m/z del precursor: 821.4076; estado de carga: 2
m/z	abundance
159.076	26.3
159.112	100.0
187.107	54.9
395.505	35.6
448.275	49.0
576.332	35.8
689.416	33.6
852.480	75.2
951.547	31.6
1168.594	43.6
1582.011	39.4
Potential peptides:
#1 SVTGEGC[Carbamidomethyl]VYLQTSLK [99%]
Chemical formula: C70H116N18O25S; Calculated monoisotopic mass: 1640.8080 Da; Mass error: -4.5 ppm; Backbone bonds with an ion: 7 of 14; Protein match: Alpha-2-macroglobulin (A2M, Q7SIH1); Location: 1352-1366; Species: Bos taurus; Measured neutral mass: 1640.801 Da; Peptide ends: one end was not made by the enzyme
Annotation:
* 159.11 = a2
* 852.48 = y7
* 187.11 = b2
* 448.28 = y4
* 1168.59 = y10
* 576.33 = y5
* 689.42 = y6
* 951.55 = y8
* 159.08 = internal TG

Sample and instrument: The biological source of the sample is Bos taurus. Conditions of this sample: strain: TBL20 (BL20 infected with Theileria annulata Hissar); material: extracellular vesicles from culture supernatant; treatment: Theileria annulata infection; time: 12 hours conditioning; medium: RPMI with 20% EV-depleted fetal calf serum; extract: ultracentrifugation EV pellet, tryptic digest. Peptides were generated by digestion with trypsin. The mass spectrometer was Q Exactive.